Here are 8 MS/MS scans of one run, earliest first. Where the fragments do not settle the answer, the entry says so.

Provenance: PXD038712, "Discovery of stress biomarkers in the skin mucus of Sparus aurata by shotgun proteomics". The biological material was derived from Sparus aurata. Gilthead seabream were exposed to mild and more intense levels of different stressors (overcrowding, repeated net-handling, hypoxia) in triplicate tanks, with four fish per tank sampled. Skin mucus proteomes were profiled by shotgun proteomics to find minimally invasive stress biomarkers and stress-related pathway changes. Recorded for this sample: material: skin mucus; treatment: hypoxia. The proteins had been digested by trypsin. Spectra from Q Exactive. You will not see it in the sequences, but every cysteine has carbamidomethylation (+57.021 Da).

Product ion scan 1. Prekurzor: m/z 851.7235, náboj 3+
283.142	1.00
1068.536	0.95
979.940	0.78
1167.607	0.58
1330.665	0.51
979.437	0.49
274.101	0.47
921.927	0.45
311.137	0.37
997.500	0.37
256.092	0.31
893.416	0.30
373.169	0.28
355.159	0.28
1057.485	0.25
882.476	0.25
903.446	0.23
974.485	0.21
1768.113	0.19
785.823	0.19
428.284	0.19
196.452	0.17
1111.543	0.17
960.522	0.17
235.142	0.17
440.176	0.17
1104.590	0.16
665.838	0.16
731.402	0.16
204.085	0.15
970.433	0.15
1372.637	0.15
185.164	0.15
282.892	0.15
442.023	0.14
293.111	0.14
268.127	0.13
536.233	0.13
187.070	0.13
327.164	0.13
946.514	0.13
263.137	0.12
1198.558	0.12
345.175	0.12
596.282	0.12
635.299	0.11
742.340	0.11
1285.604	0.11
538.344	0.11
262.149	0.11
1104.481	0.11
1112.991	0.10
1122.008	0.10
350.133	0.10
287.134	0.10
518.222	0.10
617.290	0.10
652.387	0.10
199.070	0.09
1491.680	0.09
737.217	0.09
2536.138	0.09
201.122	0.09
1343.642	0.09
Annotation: 262.149 is y(2) +SR, 731.402 is y(6), 903.446 is y(8) +GD, 974.485 is y(9) +A, 1111.543 is y(10) +H, 1285.604 is y(12) +SS, 1372.637 is y(13) +S, 893.416 is y(17) 2+, 921.927 is y(18) 2+ +G, 979.437 is y(19) 2+ +N(deam), 1057.485 is y(21) 2+ +GV, 1122.008 is y(22) 2+ +E, 311.137 is b(2) +FY, 440.176 is b(3) +E, 742.340 is y(14)-NH3 2+, 970.433 is y(19)-H2O 2+, 1112.991 is y(22)-H2O 2+, 283.142 is a(2), 350.133 is int. YEG, 979.940 is y(19) 2+ isotope
Candidate: FYEGVN(deam)GPSTQSSSHAGDQELVSR
How sure: confident
Molecular formula: C107H161N31O42 | Precursor mass error: +2.8 ppm | Intensity explained: 39% | Protein: Eukaryotic translation elongation factor 1 delta a (guanine nucleotide exchange protein) (eef1da, A0A671VK25) | Protein positions: 228-251 | Order taken from the database: F1-Y2, G4-V5, P8-Q11, G17-D18, Q19-V22, S23-R24

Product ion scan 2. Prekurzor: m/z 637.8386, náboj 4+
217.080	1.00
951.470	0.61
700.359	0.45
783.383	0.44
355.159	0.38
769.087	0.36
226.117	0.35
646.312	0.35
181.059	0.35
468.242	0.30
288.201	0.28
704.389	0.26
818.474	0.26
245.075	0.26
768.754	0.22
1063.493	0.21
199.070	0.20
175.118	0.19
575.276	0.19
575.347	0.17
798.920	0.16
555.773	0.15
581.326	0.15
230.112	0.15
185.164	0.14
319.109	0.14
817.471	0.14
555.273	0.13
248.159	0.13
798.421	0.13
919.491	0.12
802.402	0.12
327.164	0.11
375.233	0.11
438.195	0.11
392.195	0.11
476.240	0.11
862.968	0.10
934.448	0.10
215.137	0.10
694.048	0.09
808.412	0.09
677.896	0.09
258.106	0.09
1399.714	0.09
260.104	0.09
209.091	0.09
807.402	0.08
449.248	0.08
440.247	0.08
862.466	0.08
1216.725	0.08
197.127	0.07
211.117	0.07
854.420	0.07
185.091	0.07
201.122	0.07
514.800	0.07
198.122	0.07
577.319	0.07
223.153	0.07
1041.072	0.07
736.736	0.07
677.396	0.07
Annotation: 248.159 is y(2) +TK, 783.383 is y(7), 392.195 is y(7) 2+, 854.420 is y(8) +A, 951.470 is y(9) +P, 476.240 is y(9) 2+, 1399.714 is y(13), 700.359 is y(13) 2+, 798.421 is y(15) 2+ +PV, 862.466 is y(16) 2+ +K, 768.754 is y(21) 3+, 245.075 is b(2) +DE, 934.448 is y(9)-NH3, 468.242 is b(8)-H2O 2+, 217.080 is a(2), 355.159 is int. EPQ, 449.248 is int. PITH, 581.326 is int. PQEII, 769.087 is y(21) 3+ isotope, 798.920 is y(15) 2+ isotope, 862.968 is y(16) 2+ isotope
Candidate: DEPQEIIKPVPITHPAPSSTYTK
How sure: probable
Molecular formula: C115H182N28O37 | Precursor mass error: +1.3 ppm | Intensity explained: 48% | Protein: PDZ and LIM domain 5b (PDLIM5, A0A671XU18) | Protein positions: 96-118 | Order taken from the database: D1-E2, P3-I7, P9-V10, P11-H14, P17-Y21, T22-K23

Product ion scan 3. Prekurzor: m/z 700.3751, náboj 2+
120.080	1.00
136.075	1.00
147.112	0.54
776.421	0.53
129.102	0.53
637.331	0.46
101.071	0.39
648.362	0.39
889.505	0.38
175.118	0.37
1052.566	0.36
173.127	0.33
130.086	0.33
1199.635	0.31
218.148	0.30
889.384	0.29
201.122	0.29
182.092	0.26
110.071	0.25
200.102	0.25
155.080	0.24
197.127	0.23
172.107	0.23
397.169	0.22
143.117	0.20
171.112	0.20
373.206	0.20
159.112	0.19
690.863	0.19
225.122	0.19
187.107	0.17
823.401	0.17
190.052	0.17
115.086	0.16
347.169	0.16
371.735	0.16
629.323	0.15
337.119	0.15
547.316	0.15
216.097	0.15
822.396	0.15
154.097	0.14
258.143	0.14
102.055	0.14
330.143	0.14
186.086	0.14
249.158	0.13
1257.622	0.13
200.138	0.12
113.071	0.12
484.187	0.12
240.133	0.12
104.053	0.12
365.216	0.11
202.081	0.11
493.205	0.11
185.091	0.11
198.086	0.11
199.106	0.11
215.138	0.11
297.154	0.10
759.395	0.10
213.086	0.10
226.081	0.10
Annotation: 175.118 is y(1) +R, 547.316 is y(5), 648.362 is y(6) +T, 776.421 is y(7) +Q, 889.505 is y(8) +L, 1052.566 is y(9) +Y, 1199.635 is y(10) +F, 200.102 is b(2) +QA, 347.169 is b(3) +F, 759.395 is y(7)-NH3, 182.092 is b(2)-H2O, 330.143 is b(3)-NH3, 493.205 is b(4)-NH3, 101.071 is a(1), 172.107 is a(2), 690.863 is precursor-H2O 2+, 143.117 is int. GL-CO, 171.112 is int. GL, 197.127 is int. LT-H2O, 215.138 is int. LT, 373.206 is int. TTGL, 120.080 is imm. F, 136.075 is imm. Y
Candidate: QAFYLQTTGLTR isolated at M+1
How sure: confident
Molecular formula: C63H99N17O19 | Intensity explained: 48% | Protein: Metastasis associated 1 (MTA1, A0A671Z0G3) | Protein positions: 507-518 | Order taken from the database: Q1-A2, T8-T11

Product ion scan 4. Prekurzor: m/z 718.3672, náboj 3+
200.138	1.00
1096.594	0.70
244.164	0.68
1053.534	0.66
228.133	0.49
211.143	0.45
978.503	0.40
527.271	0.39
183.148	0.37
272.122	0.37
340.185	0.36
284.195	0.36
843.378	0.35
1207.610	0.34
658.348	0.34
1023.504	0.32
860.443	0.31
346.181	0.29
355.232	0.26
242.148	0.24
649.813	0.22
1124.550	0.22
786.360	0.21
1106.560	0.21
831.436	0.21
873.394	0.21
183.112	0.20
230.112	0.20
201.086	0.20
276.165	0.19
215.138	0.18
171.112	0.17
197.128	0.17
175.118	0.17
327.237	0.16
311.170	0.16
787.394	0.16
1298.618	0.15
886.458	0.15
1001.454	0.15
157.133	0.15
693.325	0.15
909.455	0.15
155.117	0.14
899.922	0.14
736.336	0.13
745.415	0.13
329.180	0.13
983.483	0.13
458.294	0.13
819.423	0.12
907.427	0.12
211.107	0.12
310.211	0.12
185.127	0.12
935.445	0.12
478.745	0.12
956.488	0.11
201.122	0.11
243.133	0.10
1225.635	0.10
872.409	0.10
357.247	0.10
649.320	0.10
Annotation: 175.118 is y(1) +R, 346.181 is y(3) +GN, 736.336 is y(6) +QFN(deam), 873.394 is y(7) +H, 1001.454 is y(8) +Q, 1298.618 is y(11) +PSI, 649.813 is y(11) 2+, 693.325 is y(12) 2+ +S, 786.360 is y(14) 2+ +GE, 843.378 is y(15) 2+ +N, 899.922 is y(16) 2+ +I, 935.445 is y(17) 2+ +A, 171.112 is b(2) +LG, 284.195 is b(3) +L, 355.232 is b(4) +A, 327.237 is a(4), 242.148 is int. GLA, 272.122 is int. SPS, 311.170 is int. SIQ-H2O, 329.180 is int. SIQ
Candidate: LGLAINGESPSIQHQFN(deam)GNR
How sure: probable
Molecular formula: C92H145N29O31 | Precursor mass error: +6.3 ppm | Intensity explained: 27% | Protein: Caveolae associated protein 2a (CAVIN2, A0A671W2Q9) | Protein positions: 403-422 | Order taken from the database: L1-G2, G7-E8, P10-I12, Q15-N17, G18-N19

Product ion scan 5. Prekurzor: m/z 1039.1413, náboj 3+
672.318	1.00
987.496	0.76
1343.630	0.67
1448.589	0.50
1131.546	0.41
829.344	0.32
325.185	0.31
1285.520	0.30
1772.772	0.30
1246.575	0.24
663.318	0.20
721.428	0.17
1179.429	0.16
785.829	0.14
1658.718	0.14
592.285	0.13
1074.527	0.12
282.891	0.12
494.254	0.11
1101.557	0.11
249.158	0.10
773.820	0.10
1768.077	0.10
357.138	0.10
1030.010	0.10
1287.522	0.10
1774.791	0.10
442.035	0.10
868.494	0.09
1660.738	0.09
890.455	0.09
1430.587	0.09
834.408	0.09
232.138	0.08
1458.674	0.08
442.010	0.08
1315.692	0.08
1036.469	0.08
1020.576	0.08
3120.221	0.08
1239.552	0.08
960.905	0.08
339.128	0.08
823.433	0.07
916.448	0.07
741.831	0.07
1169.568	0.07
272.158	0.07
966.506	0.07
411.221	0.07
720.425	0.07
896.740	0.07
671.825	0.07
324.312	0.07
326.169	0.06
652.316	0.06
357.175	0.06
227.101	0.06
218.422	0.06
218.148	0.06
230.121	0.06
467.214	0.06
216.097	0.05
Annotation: 592.285 is y(5), 663.318 is y(6) +A, 890.455 is y(9) +GGI, 987.496 is y(10) +P, 494.254 is y(10) 2+, 1074.527 is y(11) +S, 1131.546 is y(12) +G, 1246.575 is y(13) +N(deam), 1343.630 is y(14) +P, 672.318 is y(14) 2+, 834.408 is y(17) 2+ +PLN, 829.344 is b(7), 1285.520 is b(11), 1448.589 is b(12) +Y, 1658.718 is b(14) +PL, 1772.772 is b(15) +N, 1036.469 is y(20)-NH3 2+, 1430.587 is b(12)-H2O, 249.158 is a(2), 325.185 is int. PLN, 357.138 is int. PN(deam)GS
Candidate: YLDDQGHPTEEYPLNPN(deam)GSPGGIAGLCSR
How sure: probable
Molecular formula: C133H199N37O48S | Precursor mass error: +1.0 ppm | Intensity explained: 63% | Protein: Phosphoribosylformylglycinamidine synthase (PFAS, A0A671VX58) | Protein positions: 1303-1331 | Order taken from the database: Y1-H7, P8-E11, P13-L14, G21-I23, G25-R29

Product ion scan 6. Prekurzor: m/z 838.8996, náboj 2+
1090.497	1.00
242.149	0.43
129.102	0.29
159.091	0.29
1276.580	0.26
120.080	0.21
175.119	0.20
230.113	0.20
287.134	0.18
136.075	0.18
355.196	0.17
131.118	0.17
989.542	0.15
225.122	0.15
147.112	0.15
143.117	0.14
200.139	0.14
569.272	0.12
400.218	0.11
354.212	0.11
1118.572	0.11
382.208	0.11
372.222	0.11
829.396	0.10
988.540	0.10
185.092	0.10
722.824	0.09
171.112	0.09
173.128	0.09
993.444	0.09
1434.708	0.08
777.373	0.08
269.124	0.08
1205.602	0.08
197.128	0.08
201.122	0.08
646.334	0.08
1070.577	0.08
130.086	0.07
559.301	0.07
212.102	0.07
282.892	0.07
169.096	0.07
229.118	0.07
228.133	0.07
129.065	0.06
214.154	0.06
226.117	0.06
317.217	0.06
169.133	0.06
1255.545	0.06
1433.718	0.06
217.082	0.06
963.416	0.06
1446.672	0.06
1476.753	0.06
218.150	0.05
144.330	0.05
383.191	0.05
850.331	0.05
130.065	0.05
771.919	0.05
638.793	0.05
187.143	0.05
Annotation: 175.119 is y(1) +R, 559.301 is y(5), 646.334 is y(6) +S, 777.373 is y(7) +M, 993.444 is y(9) +SE, 1090.497 is y(10) +P, 1276.580 is y(11) +W, 638.793 is y(11) 2+, 1446.672 is y(13) +GI, 230.113 is b(2) +QT, 287.134 is b(3) +G, 400.218 is b(4) +I, 212.102 is b(2)-H2O, 269.124 is b(3)-H2O, 382.208 is b(4)-H2O, 383.191 is b(4)-NH3, 569.272 is b(5)-NH3, 372.222 is a(4), 829.396 is precursor-H2O 2+, 143.117 is int. GI-CO, 169.133 is int. PV-CO, 171.112 is int. GI, 185.092 is int. PS, 197.128 is int. PV, 217.082 is int. SE, 159.091 is imm. W
Candidate: QTGIWPSEMSPVGMR isolated at M+1
How sure: confident
Molecular formula: C72H114N20O22S2 | Intensity explained: 49% | Protein: Uncharacterized LOC115591284 (LOC115591284, A0A671UTC1) | Protein positions: 1408-1422 | Order taken from the database: Q1-T2, S7-E8, P11-M14

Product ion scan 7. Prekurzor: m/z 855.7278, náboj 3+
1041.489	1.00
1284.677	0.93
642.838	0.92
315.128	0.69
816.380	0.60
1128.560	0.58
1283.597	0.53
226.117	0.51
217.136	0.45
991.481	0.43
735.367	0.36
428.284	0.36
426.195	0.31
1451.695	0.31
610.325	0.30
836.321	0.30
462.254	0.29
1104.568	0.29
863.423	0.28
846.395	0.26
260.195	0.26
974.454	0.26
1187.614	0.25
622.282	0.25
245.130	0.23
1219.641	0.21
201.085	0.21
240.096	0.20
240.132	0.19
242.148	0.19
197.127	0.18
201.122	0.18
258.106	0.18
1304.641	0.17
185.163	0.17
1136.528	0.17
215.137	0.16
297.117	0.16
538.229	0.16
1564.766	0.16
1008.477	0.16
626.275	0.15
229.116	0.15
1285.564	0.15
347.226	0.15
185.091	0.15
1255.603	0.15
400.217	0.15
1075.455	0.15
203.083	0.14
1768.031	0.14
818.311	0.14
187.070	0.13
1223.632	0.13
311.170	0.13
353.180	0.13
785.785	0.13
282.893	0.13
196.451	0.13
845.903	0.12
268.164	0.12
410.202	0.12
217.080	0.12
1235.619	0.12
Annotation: 347.226 is y(3) +TVK, 462.254 is y(4) +D, 622.282 is y(5) +C, 735.367 is y(6) +L, 863.423 is y(7) +Q, 991.481 is y(8) +Q, 1104.568 is y(9) +I, 1304.641 is y(11) +AE, 245.130 is b(2) +ML, 836.321 is b(8), 1075.455 is b(11) +PAA, 846.395 is y(7)-NH3, 974.454 is y(8)-NH3, 818.311 is b(8)-H2O, 217.136 is a(2), 240.132 is int. PAA, 258.106 is int. AAD, 311.170 is int. PAAA, 426.195 is int. PAAAD
Candidate: MLCGGTSEPAAADAEIQQLCDTVK
How sure: probable
Molecular formula: C104H173N29O40S3 | Precursor mass error: +2.3 ppm | Intensity explained: 28% | Protein: Cystatin-B (LOC115570104, A0A671WCN9) | Protein positions: 3-26 | Order taken from the database: M1-L2, C3-E8, P9-A11, A12-D13, A14-E15, T22-K24

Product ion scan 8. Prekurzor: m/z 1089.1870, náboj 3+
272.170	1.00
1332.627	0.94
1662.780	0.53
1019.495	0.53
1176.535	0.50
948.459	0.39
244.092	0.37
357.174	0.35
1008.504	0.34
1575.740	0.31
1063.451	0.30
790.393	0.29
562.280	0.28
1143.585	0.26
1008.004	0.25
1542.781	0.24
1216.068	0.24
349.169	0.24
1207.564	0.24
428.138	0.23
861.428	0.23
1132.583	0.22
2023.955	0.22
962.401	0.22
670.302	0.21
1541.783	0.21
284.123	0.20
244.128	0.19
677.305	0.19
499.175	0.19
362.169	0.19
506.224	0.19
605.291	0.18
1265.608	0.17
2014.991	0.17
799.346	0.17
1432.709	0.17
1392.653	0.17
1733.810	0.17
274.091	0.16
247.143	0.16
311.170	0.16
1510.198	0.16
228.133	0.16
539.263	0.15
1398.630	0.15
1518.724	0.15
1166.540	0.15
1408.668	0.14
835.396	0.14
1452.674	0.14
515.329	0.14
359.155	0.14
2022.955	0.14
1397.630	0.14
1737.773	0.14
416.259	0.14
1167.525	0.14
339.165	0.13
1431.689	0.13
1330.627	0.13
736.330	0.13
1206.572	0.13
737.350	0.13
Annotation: 349.169 is y(3) +SDK, 562.280 is y(5) +NV, 677.305 is y(6) +D, 790.393 is y(7) +L, 861.428 is y(8) +A, 948.459 is y(9) +S, 1019.495 is y(10) +A, 1132.583 is y(11) +I, 1392.653 is y(13) +EM, 1737.773 is y(16) +SEE, 1330.627 is y(24) 2+, 1408.668 is y(26) 2+ +GV, 247.143 is b(2) +VF, 362.169 is b(3) +D, 506.224 is b(5) +SG, 605.291 is b(6) +V, 736.330 is b(7) +M, 835.396 is b(8) +V, 244.128 is y(2)-H2O, 1206.572 is y(22)-H2O 2+, 359.155 is int. DSGV
Candidate: VFDSGVMVVQLQSHSEEEMIASALDNVSDK isolated at M+1
How sure: likely
Next best: VFDSGVMVVQ(deam)LQSHSEEEMIASALDNVSDK [unlikely]; VFDSGVMVVQLQ(deam)SHSEEEMIASALDNVSDK [unlikely]
Protein: Vacuolar protein-sorting-associated protein 36 (VPS36, A0A671VRP0) | Protein positions: 305-334